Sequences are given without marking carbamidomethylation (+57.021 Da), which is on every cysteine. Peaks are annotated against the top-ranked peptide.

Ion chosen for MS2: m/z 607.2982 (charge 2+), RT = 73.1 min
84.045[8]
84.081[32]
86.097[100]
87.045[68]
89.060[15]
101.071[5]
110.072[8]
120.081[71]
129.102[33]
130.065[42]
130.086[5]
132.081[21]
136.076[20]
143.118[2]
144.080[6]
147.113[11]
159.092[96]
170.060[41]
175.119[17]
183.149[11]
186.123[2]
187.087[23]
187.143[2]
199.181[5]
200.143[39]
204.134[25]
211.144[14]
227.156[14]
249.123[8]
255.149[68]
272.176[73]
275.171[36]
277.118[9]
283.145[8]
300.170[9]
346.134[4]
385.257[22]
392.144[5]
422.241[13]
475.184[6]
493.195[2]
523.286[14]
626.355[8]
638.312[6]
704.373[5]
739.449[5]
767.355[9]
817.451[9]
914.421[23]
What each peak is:
ion	m/z
y1 +K	147.113
y2 +G	204.134
y3 +A	275.171
y4 +F	422.241
y5 +T	523.286
y6 +D	638.312
y7 +E	767.355
y8 +F	914.421
b2 +WL	300.170
y1-H2O	129.102
y1-NH3	130.086
y2-H2O	186.123
a2	272.176
int(TF)	249.123
int(FE)	277.118
int(FED)	392.144
int(FEDT)	493.195
E-H2O immonium	84.045
K-NH3 immonium	84.081
L/I immonium	86.097
F immonium	120.081
W immonium	159.092
Top candidate: WLFEDTFAGK
Conf.: confident
Close rivals: nothing close
Modifications: none; Calculated mass: 1212.5815 Da; Bonds covered: 8 of 9; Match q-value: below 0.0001; Order not shown by the fragments: W1-L2

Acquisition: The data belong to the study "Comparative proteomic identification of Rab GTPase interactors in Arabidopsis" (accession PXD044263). Taxon: Arabidopsis thaliana. Conditions of this sample: strain: Col-0; material: roots; treatment: naphthyl acetic acid; dose: 5 µM; time: 3 days after treatment (17 days growth); medium: 0.3x Murashige and Skoog, 1% sucrose, liquid; extract: anti-GFP co-immunoprecipitation of crosslinked microsomes. Protein digestion was performed with trypsin. Note that the instrument was Q Exactive.